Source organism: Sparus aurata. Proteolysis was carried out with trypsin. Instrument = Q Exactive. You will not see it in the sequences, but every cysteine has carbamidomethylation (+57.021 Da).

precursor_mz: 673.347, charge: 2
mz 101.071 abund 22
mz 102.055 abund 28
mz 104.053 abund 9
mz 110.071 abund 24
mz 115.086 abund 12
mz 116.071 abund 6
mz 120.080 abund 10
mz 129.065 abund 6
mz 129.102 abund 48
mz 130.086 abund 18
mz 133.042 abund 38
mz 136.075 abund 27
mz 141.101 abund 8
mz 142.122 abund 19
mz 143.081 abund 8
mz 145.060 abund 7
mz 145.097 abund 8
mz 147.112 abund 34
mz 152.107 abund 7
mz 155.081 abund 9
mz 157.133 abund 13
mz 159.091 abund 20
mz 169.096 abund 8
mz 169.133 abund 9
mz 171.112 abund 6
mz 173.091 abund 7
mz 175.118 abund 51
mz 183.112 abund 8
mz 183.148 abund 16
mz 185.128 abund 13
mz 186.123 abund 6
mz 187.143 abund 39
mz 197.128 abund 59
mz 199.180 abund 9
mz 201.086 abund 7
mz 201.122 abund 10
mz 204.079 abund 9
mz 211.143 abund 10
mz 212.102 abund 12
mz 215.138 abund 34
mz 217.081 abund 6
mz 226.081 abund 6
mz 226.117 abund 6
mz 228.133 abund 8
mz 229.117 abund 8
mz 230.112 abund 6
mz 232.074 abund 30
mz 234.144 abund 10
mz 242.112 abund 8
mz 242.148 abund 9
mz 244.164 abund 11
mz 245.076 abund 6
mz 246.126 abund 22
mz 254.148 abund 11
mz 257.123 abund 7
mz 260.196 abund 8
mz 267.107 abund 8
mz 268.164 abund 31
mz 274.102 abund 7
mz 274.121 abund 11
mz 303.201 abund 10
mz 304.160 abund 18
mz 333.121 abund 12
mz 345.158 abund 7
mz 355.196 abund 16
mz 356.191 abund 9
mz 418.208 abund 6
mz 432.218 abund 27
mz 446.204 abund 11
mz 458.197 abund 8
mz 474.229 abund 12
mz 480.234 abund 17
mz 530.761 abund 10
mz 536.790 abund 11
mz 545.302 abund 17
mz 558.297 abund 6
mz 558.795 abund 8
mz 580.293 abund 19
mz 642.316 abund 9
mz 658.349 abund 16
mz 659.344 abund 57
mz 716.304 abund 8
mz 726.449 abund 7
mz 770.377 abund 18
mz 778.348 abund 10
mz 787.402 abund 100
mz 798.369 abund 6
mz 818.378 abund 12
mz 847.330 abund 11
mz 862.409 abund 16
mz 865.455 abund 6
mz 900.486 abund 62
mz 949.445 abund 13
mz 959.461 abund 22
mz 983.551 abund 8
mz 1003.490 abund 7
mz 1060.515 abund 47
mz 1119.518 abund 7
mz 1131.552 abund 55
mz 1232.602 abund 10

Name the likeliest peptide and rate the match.
LTACIQNLQER (0.99)

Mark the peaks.
y6 (787.402), y7 (900.486), b2-H2O (197.128), y5 (659.344), y9 (1131.552), y1 (175.118), y8 (1060.515), a2 (187.143), Imm-C(cam) (133.042), b2 (215.138), b3-H2O (268.164), Imm-E (102.055), y3 (432.218), Imm-Q (101.071), y2 (304.160), y6-NH3 (770.377), y4 (545.302), TAC internal (333.121), b4 (446.204), y8²⁺ (530.761), y10 (1232.602), IQN internal (356.191), y5-NH3 (642.316), ACI internal (345.158), a4 (418.208)

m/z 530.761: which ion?
m/z 530.761 represents y8²⁺, namely the last 8 residues (CIQNLQER), charge 2+.